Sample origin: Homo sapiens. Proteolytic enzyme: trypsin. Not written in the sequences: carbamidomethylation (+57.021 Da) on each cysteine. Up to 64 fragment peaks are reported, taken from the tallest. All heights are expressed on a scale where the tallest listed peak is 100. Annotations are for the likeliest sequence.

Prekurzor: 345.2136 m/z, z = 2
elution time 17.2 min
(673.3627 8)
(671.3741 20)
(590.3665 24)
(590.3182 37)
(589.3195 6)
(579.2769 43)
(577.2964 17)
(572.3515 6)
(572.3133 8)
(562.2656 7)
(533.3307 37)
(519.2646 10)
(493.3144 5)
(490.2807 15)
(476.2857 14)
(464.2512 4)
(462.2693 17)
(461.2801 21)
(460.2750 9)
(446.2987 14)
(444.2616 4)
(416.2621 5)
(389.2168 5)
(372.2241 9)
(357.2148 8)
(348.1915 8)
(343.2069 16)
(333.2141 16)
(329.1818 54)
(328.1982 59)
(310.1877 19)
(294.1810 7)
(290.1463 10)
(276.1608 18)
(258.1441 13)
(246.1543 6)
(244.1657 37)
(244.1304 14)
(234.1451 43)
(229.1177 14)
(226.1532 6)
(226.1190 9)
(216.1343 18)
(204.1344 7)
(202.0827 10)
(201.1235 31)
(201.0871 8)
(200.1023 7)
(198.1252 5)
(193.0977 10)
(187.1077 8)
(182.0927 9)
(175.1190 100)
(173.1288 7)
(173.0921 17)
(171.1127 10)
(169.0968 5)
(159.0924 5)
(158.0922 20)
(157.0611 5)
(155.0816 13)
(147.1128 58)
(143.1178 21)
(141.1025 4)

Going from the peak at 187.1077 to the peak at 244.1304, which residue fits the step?
Difference 57.0227, in line with glycine (G) (residue mass 57.0215).

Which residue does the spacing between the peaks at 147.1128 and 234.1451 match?
They sit 87.0323 apart, and that matches serine (S) (residue mass 87.0320).

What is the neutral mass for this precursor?
688.413 Da, where the mass equals 2 times (m/z − 1.00728).

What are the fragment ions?
147.1128: y1, 234.1451: y2, 333.2141: y3, 446.2987: y4, 187.1077: b2, 244.1304: b3, 357.2148: b4, 169.0968: b2-H2O, 226.1190: b3-H2O, 216.1343: a3

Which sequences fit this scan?
VSGIVSK, 95%

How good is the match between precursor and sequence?
Expected m/z 345.2132; deviation +1.0 ppm.

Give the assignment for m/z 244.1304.
The signal at m/z 244.1304 corresponds to b3, namely the first 3 residues (VSG), charge 1+.

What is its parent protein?
Isoform 5 of Zinc finger FYVE domain-containing protein 26 (ZFYVE26, Q68DK2-5), residues 2473 to 2479.